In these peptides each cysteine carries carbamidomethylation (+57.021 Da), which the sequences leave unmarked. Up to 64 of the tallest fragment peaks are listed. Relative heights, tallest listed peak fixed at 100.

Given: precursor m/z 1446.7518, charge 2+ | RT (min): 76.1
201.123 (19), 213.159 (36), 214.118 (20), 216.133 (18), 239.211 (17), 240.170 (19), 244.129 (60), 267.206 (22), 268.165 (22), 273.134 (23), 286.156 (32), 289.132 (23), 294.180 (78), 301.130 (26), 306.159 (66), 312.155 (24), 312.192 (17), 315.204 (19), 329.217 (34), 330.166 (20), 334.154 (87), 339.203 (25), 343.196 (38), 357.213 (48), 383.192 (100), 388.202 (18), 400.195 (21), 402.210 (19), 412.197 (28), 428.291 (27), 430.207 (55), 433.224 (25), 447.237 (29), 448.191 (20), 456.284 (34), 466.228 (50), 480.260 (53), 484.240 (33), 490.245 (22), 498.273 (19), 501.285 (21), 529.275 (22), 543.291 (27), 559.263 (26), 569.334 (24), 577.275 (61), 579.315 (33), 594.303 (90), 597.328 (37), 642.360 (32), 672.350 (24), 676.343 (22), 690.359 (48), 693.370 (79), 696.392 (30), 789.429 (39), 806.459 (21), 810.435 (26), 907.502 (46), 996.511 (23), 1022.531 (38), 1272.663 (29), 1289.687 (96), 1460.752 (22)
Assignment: VLSGVWFLSTGGVEGNPGIDTIVNWFK
Certainty: 99%
Mods: none
Calculated monoisotopic mass: 2891.4858 Da
Bonds covered: 14 of 26
Residues the ladder does not order: V1-L2, S3-G4, L8-E14, G15-N16, P17-I19, F26-K27
Marked peaks:
213.159  b2+
214.118  int. GGV
244.129  int. SGV
268.165  int. PGI
294.180  y2+
312.155  int. IDT-H2O
329.217  a4+
330.166  int. IDT
339.203  b4-H2O+
357.213  b4+
383.192  int. PGID
400.195  int. VNW
430.207  int. SGVW
433.224  int. VWF
447.237  int. WFL
456.284  b5+
480.260  y3+
484.240  int. PGIDT
490.245  int. GVWF
577.275  y4-NH3+
594.303  y4+
642.360  b6+
676.343  y5-NH3+
693.370  y5+
789.429  b7+
806.459  y6+
907.502  y7+
1022.531  y8+
1272.663  y11-NH3+
1289.687  y11+
1460.752  y13+

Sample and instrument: Digestion of the proteins employed trypsin. Fragmentation was done with HCD.